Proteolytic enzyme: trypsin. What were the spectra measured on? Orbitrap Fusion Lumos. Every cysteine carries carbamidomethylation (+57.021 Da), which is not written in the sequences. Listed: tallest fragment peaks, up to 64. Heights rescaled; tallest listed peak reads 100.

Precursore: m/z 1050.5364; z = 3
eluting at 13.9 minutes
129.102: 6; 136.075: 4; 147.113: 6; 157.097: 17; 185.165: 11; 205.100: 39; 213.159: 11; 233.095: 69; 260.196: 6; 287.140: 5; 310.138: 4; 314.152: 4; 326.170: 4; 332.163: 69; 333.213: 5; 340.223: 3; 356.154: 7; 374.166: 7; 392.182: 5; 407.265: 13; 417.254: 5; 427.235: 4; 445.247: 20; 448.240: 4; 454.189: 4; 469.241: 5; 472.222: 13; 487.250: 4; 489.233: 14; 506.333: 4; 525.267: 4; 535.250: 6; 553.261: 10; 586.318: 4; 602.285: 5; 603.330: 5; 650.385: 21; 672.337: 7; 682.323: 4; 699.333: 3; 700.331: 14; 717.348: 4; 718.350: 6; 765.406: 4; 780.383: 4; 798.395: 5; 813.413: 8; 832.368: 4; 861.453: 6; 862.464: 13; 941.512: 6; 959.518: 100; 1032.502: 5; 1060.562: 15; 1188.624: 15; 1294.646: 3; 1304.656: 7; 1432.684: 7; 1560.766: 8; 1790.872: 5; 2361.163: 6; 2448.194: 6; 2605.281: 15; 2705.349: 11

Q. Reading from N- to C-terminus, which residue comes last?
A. Lysine, symbol K.

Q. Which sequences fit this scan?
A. TMVIVSASGAIETVTEKEDGATPPDGSVFIK (prob. 99%)

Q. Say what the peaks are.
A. {"129.102": "y1-18", "147.113": "y1", "185.165": "int. VI-28", "205.100": "a2", "213.159": "int. VI", "233.095": "b2", "260.196": "y2", "310.138": "int. PPD", "314.152": "b3-18", "332.163": "b3", "407.265": "y3", "417.254": "a4", "427.235": "b4-18", "445.247": "b4", "454.189": "int. PPDGS", "506.333": "y4", "553.261": "int. PPDGSV", "650.385": "y6", "765.406": "y7", "862.464": "y8", "941.512": "y9-18", "959.518": "y9", "1060.562": "y10", "1188.624": "y12", "1294.646": "y26-18^2+", "1432.684": "y14", "1790.872": "y17", "2361.163": "y23", "2448.194": "y24", "2705.349": "y27"}

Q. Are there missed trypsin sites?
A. The missed-cleavage count is 1, with no cut after K17.